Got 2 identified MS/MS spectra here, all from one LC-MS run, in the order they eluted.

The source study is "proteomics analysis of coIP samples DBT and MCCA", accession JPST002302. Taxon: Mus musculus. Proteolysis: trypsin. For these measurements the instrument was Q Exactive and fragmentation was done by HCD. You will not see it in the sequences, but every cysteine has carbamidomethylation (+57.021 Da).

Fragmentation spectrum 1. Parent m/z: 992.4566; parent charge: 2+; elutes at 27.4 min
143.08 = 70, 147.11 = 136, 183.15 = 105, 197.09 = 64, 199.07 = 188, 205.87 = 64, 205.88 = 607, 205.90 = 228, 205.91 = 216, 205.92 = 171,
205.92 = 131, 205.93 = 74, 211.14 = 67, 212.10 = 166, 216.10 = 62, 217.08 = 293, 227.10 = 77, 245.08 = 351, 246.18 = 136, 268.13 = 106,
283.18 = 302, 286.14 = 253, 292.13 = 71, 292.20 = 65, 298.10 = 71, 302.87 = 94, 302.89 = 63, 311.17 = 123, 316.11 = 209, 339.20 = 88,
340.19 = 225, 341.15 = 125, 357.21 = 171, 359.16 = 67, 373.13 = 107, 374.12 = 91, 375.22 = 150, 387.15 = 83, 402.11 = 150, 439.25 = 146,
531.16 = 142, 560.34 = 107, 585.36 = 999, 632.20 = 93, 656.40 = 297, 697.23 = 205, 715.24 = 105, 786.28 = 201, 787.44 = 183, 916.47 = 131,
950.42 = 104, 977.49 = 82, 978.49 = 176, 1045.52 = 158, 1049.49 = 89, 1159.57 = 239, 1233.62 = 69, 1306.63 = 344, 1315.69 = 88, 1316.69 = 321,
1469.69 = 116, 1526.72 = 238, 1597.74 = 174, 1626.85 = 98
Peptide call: AAN(+0.98)EAGYFNEEMAPIEVK
Assignment confidence: 0.95
Elemental formula: C87H130N20O31S; Organism: Mus musculus
Ion assignments:
143.08 = 70 = b2, 147.11 = 136 = y1, 183.15 = 105 = none, 197.09 = 64 = none, 199.07 = 188 = none, 205.87 = 64 = none, 205.88 = 607 = none, 205.90 = 228 = none, 205.91 = 216 = none, 205.92 = 171 = none,
205.92 = 131 = none, 205.93 = 74 = none, 211.14 = 67 = none, 212.10 = 166 = none, 216.10 = 62 = none, 217.08 = 293 = none, 227.10 = 77 = none, 245.08 = 351 = none, 246.18 = 136 = y2, 268.13 = 106 = none,
283.18 = 302 = none, 286.14 = 253 = none, 292.13 = 71 = internal AGY, 292.20 = 65 = none, 298.10 = 71 = internal AN(+0.98)E-H2O, 302.87 = 94 = none, 302.89 = 63 = none, 311.17 = 123 = none, 316.11 = 209 = internal AN(+0.98)E, 339.20 = 88 = none,
340.19 = 225 = internal PIE, 341.15 = 125 = none, 357.21 = 171 = y3-H2O, 359.16 = 67 = a4, 373.13 = 107 = internal NEE, 374.12 = 91 = none, 375.22 = 150 = y3, 387.15 = 83 = b4, 402.11 = 150 = none, 439.25 = 146 = internal PIEV,
531.16 = 142 = none, 560.34 = 107 = none, 585.36 = 999 = y5, 632.20 = 93 = none, 656.40 = 297 = y6, 697.23 = 205 = none, 715.24 = 105 = none, 786.28 = 201 = none, 787.44 = 183 = y7, 916.47 = 131 = y8,
950.42 = 104 = none, 977.49 = 82 = none, 978.49 = 176 = none, 1045.52 = 158 = y9, 1049.49 = 89 = none, 1159.57 = 239 = y10, 1233.62 = 69 = none, 1306.63 = 344 = y11, 1315.69 = 88 = none, 1316.69 = 321 = none,
1469.69 = 116 = y12, 1526.72 = 238 = y13, 1597.74 = 174 = y14, 1626.85 = 98 = none

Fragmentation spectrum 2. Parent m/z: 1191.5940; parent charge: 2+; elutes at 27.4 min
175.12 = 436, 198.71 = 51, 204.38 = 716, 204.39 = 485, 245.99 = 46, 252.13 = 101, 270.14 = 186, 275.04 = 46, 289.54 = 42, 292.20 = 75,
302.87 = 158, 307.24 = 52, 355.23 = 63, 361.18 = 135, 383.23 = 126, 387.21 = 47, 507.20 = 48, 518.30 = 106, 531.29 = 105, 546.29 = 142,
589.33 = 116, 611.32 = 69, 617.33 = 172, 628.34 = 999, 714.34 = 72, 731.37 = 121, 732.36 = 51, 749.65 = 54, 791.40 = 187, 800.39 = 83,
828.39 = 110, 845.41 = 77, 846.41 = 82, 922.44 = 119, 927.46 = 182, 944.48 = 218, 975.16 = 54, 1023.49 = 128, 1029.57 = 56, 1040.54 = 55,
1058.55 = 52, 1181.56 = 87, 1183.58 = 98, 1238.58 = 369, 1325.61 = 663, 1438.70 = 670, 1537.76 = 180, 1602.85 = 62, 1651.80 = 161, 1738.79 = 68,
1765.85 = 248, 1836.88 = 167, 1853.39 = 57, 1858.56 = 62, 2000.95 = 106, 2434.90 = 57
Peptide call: (+26.02)-KDLYANNVLSGGTTMYPGIADR
Assignment confidence: 0.85
Ion assignments:
175.12 = 436 = y1, 198.71 = 51 = none, 204.38 = 716 = none, 204.39 = 485 = none, 245.99 = 46 = none, 252.13 = 101 = b2-H2O, 270.14 = 186 = b2, 275.04 = 46 = none, 289.54 = 42 = none, 292.20 = 75 = none,
302.87 = 158 = none, 307.24 = 52 = none, 355.23 = 63 = a3, 361.18 = 135 = y3, 383.23 = 126 = b3, 387.21 = 47 = none, 507.20 = 48 = none, 518.30 = 106 = a4, 531.29 = 105 = y5, 546.29 = 142 = b4,
589.33 = 116 = a5, 611.32 = 69 = y6-NH3, 617.33 = 172 = b5, 628.34 = 999 = y6, 714.34 = 72 = b6-NH3, 731.37 = 121 = b6, 732.36 = 51 = none, 749.65 = 54 = none, 791.40 = 187 = y7, 800.39 = 83 = none,
828.39 = 110 = b7-NH3, 845.41 = 77 = b7, 846.41 = 82 = b7 iso1, 922.44 = 119 = y8, 927.46 = 182 = b8-NH3, 944.48 = 218 = b8, 975.16 = 54 = none, 1023.49 = 128 = y9, 1029.57 = 56 = none, 1040.54 = 55 = b9-NH3,
1058.55 = 52 = none, 1181.56 = 87 = y11, 1183.58 = 98 = none, 1238.58 = 369 = y12, 1325.61 = 663 = y13, 1438.70 = 670 = y14, 1537.76 = 180 = y15, 1602.85 = 62 = none, 1651.80 = 161 = y16, 1738.79 = 68 = none,
1765.85 = 248 = y17, 1836.88 = 167 = y18, 1853.39 = 57 = none, 1858.56 = 62 = none, 2000.95 = 106 = none, 2434.90 = 57 = none